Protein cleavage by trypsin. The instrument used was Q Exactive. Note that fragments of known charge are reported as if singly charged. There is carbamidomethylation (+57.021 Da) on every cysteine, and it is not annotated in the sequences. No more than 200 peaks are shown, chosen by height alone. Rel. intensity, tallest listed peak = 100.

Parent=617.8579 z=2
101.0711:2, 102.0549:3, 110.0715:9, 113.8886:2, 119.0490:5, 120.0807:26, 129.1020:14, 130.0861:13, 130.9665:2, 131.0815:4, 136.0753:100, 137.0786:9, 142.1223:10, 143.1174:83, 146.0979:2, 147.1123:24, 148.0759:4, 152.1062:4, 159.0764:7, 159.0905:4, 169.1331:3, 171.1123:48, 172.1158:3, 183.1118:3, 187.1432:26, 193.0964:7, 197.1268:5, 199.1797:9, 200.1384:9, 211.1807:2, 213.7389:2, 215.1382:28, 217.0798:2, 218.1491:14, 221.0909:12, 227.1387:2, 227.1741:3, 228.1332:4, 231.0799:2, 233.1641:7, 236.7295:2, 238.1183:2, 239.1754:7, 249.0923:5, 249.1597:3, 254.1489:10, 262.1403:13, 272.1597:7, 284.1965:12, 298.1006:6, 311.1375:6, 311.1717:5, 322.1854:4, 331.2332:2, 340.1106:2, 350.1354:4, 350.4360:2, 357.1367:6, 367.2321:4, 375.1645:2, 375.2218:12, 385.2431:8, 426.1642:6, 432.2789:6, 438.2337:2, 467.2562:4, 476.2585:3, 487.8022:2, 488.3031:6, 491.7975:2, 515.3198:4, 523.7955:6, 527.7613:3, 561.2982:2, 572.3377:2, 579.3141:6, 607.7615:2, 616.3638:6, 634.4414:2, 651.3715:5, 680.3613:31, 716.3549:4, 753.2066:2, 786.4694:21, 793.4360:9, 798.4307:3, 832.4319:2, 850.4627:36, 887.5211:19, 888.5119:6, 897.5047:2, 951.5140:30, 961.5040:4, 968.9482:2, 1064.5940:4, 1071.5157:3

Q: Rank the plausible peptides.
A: GILTGLTM[+15.9949]TIAK
Reliability: very high, 99%
Not ruled out: nothing close

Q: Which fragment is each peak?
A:
ion	m/z
y1-H2O	129.1020
y1-NH3	130.0861
a2	143.1174
y1	147.1123
b2	171.1123
b2 13C	172.1158
y2-H2O	200.1384
y2	218.1491
internal LTG-H2O	254.1489
internal LTG	272.1597
b3	284.1965
y3	331.2332
internal TM[+15.9949]T	350.1354
b4-H2O	367.2321
b4	385.2431
y4	432.2789
y9-H2O++	467.2562
y9++	476.2585
y5-CH4SO	515.3198
y10-H2O++	523.7955
y5-H2O	561.2982
y5	579.3141
y6-CH4SO	616.3638
y6	680.3613
y8-CH4SO	786.4694
y7	793.4360
y8	850.4627
y9-CH4SO	887.5211
y9	951.5140
y10	1064.5940

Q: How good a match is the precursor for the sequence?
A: m/z (calc) = 617.8574; error = +0.8 ppm.

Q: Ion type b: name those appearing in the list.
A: b2, b3 and b4.

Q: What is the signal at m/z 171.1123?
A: m/z 171.1123 is due to b2, that is, the first 2 residues (GI), charge 1+.

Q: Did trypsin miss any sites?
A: None present.